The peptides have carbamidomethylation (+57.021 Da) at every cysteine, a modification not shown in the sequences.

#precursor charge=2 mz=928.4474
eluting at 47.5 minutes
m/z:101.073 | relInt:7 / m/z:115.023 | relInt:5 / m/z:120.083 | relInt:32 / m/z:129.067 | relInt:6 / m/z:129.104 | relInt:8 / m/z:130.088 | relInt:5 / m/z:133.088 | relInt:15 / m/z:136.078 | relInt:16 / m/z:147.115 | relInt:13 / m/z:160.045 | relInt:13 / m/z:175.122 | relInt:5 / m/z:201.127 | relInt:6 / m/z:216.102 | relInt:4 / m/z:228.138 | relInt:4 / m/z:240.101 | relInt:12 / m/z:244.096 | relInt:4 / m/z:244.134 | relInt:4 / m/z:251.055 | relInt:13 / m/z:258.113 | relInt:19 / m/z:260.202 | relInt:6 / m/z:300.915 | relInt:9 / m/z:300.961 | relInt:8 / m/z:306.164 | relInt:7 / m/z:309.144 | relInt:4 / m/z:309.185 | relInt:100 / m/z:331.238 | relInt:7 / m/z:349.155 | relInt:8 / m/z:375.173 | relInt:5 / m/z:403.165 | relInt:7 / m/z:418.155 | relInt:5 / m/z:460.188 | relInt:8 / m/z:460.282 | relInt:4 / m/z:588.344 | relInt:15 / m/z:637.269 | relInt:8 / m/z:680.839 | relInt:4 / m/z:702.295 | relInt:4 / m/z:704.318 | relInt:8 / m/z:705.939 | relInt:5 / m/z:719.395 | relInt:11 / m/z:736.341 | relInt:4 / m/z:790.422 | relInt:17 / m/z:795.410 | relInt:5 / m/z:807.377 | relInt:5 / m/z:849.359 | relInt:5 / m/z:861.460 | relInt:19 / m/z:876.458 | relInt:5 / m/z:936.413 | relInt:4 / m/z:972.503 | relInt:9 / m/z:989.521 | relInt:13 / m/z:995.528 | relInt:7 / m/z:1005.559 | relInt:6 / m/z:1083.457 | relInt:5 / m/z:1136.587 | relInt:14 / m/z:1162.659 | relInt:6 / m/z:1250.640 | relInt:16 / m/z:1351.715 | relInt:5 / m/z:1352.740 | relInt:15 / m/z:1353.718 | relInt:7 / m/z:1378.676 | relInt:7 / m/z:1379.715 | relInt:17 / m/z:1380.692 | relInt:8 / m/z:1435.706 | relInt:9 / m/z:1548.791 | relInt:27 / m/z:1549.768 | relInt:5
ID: EQYGQNFQAAMGAEAIK (prob. 0.99)
Elemental formula: C80H122N22O27S; Calculated mass: 1854.8570 Da; Precursor error: +12.5 ppm; Share of listed intensity explained: 44%; Cleavages seen: 14 of 16; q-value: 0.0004; Source protein: DNA-directed RNA polymerase subunit beta' (rpoC, A0A2R7ZTM7); Protein's organism: Carnobacterium divergens; Observed mass: 1854.880 Da
Fragment assignments:
147.115 → y1 +K
260.202 → y2 +I
331.238 → y3 +A
460.282 → y4 +E
588.344 → y6 +GA
719.395 → y7 +M
790.422 → y8 +A
861.460 → y9 +A
989.521 → y10 +Q
1136.587 → y11 +F
1250.640 → y12 +N
1378.676 → y13 +Q
1435.706 → y14 +G
258.113 → b2 +EQ
129.104 → y1-H2O
130.088 → y1-NH3
972.503 → y10-NH3
680.839 → y13-H2O²⁺
240.101 → b2-H2O
403.165 → b3-H2O
460.188 → b4-H2O
702.295 → b6-H2O
849.359 → b7-H2O
349.155 → int. QYG
101.073 → immonium Q
120.083 → immonium F
136.078 → immonium Y

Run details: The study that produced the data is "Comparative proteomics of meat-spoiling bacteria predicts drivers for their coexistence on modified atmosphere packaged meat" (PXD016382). Sample conditions: material: bacterial cells; medium: meat simulation medium; time: exponential growth phase. Proteolysis was carried out with trypsin. Instrument and fragmentation method: Q Exactive HF-X, HCD.